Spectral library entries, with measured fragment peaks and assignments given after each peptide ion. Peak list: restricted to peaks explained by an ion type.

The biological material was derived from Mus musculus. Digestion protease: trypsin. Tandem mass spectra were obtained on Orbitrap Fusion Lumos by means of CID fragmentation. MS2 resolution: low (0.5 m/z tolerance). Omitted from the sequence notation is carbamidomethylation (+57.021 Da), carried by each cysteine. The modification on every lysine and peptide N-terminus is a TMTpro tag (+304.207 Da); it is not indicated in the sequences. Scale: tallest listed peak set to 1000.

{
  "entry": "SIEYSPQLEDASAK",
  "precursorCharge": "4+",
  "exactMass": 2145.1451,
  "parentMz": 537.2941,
  "productMz": [261.7, 305.3, 392.3, 399.4, 443.0, 451.3, 452.3, 505.4, 519.3, 522.4, 523.4, 609.4, 610.4, 622.9, 632.2, 634.4, 635.5, 734.1, 797.5, 798.7, 884.5, 885.5],
  "abundance": [100, 107, 42, 239, 570, 1000, 227, 220, 194, 259, 60, 70, 26, 120, 566, 267, 72, 99, 123, 78, 165, 79],
  "ann": ["y2^2+", "y3^2+", "b1", "b4^2+", "b5^2+", "y1", "y1 13C", "b2", "y7^2+", "y2", "y2 13C", "y3", "y3 13C", "y9-18^2+", "y9^2+", "b3", "b3 13C", "b10^2+", "b4", "b4 13C", "b5", "b5 13C"]
}
Estimated probability: 0.99